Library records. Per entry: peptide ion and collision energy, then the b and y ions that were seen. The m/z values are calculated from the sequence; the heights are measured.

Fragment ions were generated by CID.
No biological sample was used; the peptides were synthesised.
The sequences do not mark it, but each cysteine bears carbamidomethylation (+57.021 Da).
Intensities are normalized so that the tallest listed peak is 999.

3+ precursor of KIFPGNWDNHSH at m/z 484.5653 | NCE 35
156.077 109 y1
242.186 54 b2
243.109 87 y2
243.657 11 b4++
247.609 98 y4++
305.122 43 y5++
329.190 22 b6++
380.168 76 y3
389.255 282 b3
398.162 163 y6++
422.229 33 b7++
455.184 152 y7++
494.211 152 y4
532.221 934 y9++
536.764 33 b9++
543.329 65 b5
605.755 999 y10++
609.238 337 y5
648.810 141 b11++
657.372 206 b6
662.297 836 y11++
795.317 98 y6
843.451 11 b7
909.360 22 y7
958.478 43 b8
966.381 22 y8
1063.434 76 y9

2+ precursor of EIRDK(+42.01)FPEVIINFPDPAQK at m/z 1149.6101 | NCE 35
346.208 20 y3
399.235 30 b3
443.261 659 y4
514.262 60 b4
515.272 10 y9++
558.288 20 y5
571.814 10 y10++
578.803 10 b9++
635.346 20 b10++
655.341 170 y6
684.367 30 b5
685.869 30 y12++
734.396 20 y13++
802.409 140 y7
822.443 30 b13++
831.436 140 b6
892.983 10 y15++
916.452 180 y8
928.489 50 b7
1012.528 40 b17++
1028.547 110 y17++
1029.536 190 y9
1057.531 180 b8
1076.557 70 b18++
1085.089 539 y18++
1142.620 50 y10
1156.600 50 b9
1241.689 160 y11
1269.684 280 b10
1382.768 280 b11
1467.784 200 y13
1496.811 210 b12
1614.853 50 y14
1643.879 390 b13
1784.958 80 y15
1855.959 999 b15
1899.985 10 y16
1953.012 10 b16

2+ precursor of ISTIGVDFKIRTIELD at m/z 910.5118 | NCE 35
415.255 31 b4
481.271 31 b9++
567.830 31 y9++
571.345 62 b6
615.864 31 b11++
625.343 31 y10++
666.388 94 b12++
674.877 562 y11++
686.372 125 b7
703.388 187 y12++
722.930 250 b13++
746.404 468 y6
759.930 187 y13++
787.451 500 b14++
810.454 406 y14++
833.440 94 b8
843.993 999 b15++
853.970 656 y15++
859.488 375 y7
961.535 94 b9
987.583 219 y8
1074.619 219 b10
1134.652 500 y9
1230.720 125 b11
1249.679 500 y10
1331.768 62 b12
1348.747 94 y11
1405.769 406 y12
1444.852 62 b13
1518.853 31 y13

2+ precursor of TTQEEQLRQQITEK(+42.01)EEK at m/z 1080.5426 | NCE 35
405.198 30 y3
460.204 20 b4
493.749 20 b8++
523.772 10 y8++
575.304 500 y4
621.807 20 b10++
665.852 20 y10++
704.346 190 y5
717.305 20 b6
722.394 30 y11++
728.873 20 b12++
786.423 220 y12++
793.394 20 b13++
805.394 629 y6
830.389 70 b7
850.944 260 y13++
878.447 60 b14++
915.466 90 y14++
918.478 240 y7
942.969 80 b15++
979.495 150 y15++
986.490 420 b8
1007.490 70 b16++
1030.019 150 y16++
1046.536 130 y8
1114.549 160 b9
1174.595 90 y9
1242.607 430 b10
1330.696 280 y10
1355.691 999 b11
1443.780 170 y11
1456.739 370 b12
1571.839 110 y12
1585.782 719 b13
1700.881 40 y13
1755.887 290 b14
1829.924 20 y14
1884.930 340 b15

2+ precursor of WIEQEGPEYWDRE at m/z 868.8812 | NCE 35
300.171 60 b2
304.162 70 y2
419.188 120 y3
429.213 60 b3
557.272 50 b4
605.268 380 y4
654.778 20 y10++
686.314 200 b5
719.299 120 y11++
743.336 70 b6
768.331 290 y5
775.842 30 y12++
795.355 110 b12++
840.389 20 b7
897.374 20 y6
969.431 70 b8
994.427 370 y7
1051.448 999 y8
1132.495 120 b9
1180.491 280 y9
1308.549 230 y10
1318.574 70 b10
1433.601 50 b11
1437.592 390 y11
1550.676 20 y12

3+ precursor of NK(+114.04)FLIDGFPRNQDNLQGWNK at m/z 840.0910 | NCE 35
261.156 20 y2
357.188 100 b2
373.203 20 y6++
423.229 10 b6++
430.225 20 y7++
447.235 20 y3
451.740 20 b7++
487.738 40 y8++
504.257 100 y4
551.767 20 y9++
573.801 20 b9++
608.789 40 y10++
617.341 110 b4
632.315 50 y5
651.851 30 b10++
686.839 40 y11++
708.873 60 b11++
730.425 110 b5
735.366 320 y12++
745.399 60 y6
772.902 50 b12++
808.900 160 y13++
830.416 220 b13++
845.452 10 b6
859.442 100 y7
887.437 10 b14++
894.924 300 y15++
902.473 30 b7
943.979 30 b15++
951.466 310 y16++
974.469 30 y8
1008.008 210 y17++
1036.519 30 b17++
1049.542 60 b8
1081.542 999 y18++
1102.528 30 y9
1129.559 40 b18++
1146.594 20 b9
1186.580 20 b19++
1202.611 20 y19++
1216.571 20 y10
1302.695 10 b10

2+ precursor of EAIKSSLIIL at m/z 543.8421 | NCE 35
201.087 10 b2
245.186 400 y2
314.171 20 b3
358.270 30 y3
421.753 120 b8++
442.266 30 b4
443.802 20 y8++
471.354 10 y4
478.295 999 b9++
529.298 80 b5
616.330 30 b6
645.418 20 y6
729.414 50 b7
773.513 40 y7
842.498 709 b8
886.597 20 y8
955.582 120 b9
957.634 10 y9

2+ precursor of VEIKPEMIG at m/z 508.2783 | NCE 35
189.123 50 y2
229.118 180 b2
320.164 10 y3
342.202 60 b3
414.220 120 b7++
470.762 999 b8++
546.259 50 y5
674.354 100 y6
696.393 30 b6
787.438 410 y7
827.433 599 b7
916.481 10 y8

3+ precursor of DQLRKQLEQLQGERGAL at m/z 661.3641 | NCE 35
208.634 26 y4++
244.093 143 b2
260.160 39 y3
357.177 65 b3
365.696 13 y7++
385.219 78 b6++
416.262 91 y4
422.238 26 y8++
441.761 117 b7++
486.267 39 y9++
506.283 156 b8++
513.278 182 b4
545.304 117 y5
550.788 26 y10++
570.312 234 b9++
602.326 999 y6
607.330 39 y11++
626.854 311 b10++
641.373 156 b5
690.883 208 b11++
719.394 26 b12++
730.384 830 y7
735.407 52 y13++
769.432 143 b6
783.915 130 b13++
813.458 78 y14++
843.468 532 y8
861.966 130 b14++
870.000 285 y15++
882.516 143 b7
890.477 52 b15++
925.995 324 b16++
934.029 26 y16++
971.527 259 y9
1011.558 169 b8
1100.569 91 y10
1139.617 39 b9
1213.654 52 y11
1252.701 26 b10